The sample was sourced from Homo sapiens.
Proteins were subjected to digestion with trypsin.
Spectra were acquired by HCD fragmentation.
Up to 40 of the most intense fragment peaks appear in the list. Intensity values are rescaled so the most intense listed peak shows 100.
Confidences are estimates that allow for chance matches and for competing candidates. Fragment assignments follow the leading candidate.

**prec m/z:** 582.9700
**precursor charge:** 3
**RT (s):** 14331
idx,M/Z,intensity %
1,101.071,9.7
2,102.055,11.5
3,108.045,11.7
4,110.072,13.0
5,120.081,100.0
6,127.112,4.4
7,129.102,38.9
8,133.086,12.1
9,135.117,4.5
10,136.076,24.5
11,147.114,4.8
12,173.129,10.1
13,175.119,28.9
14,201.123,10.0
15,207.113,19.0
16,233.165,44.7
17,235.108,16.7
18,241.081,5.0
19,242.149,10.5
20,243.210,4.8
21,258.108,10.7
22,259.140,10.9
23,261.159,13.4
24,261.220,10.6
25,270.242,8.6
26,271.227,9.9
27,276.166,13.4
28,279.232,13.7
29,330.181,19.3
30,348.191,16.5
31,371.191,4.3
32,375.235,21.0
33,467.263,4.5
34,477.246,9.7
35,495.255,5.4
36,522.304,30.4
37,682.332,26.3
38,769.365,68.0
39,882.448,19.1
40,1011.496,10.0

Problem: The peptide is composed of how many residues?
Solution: 14 residues in total.

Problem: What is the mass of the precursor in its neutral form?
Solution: M = (m/z − 1.00728) × 3 = 1745.888 Da.

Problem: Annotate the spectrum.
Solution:
175.12: y1 +R
276.17: y2 +T
375.24: y3 +V
522.30: y4 +F
682.33: y5 +C[+57.0215]
769.37: y6 +S
882.45: y7 +L
1011.50: y8 +E
261.16: b2 +FI
348.19: b3 +S
495.26: b4 +F
259.14: y2-NH3
330.18: b3-H2O
477.25: b4-H2O
233.17: a2
467.26: a4
173.13: internal IS-CO
201.12: internal IS
207.11: internal SF-CO
235.11: internal SF
242.15: internal LQ
258.11: internal QE
371.19: internal LQE
101.07: Imm-Q
102.06: Imm-E
120.08: Imm-F

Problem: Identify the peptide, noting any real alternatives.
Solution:
* FISFLQELSC[+57.0215]FVTR (confidence 0.99)

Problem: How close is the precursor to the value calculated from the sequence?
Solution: The mass error is +4.1 ppm, as the calculated m/z is 582.9676.

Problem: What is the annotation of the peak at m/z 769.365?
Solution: The peak at m/z 769.365 is assigned to y6, which represents the last 6 residues (SCFVTR), charge 1+.

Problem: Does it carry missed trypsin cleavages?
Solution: Missed cleavages: none.

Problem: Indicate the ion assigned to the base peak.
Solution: The peak at m/z 120.081 is Imm-F: the immonium ion of phenylalanine.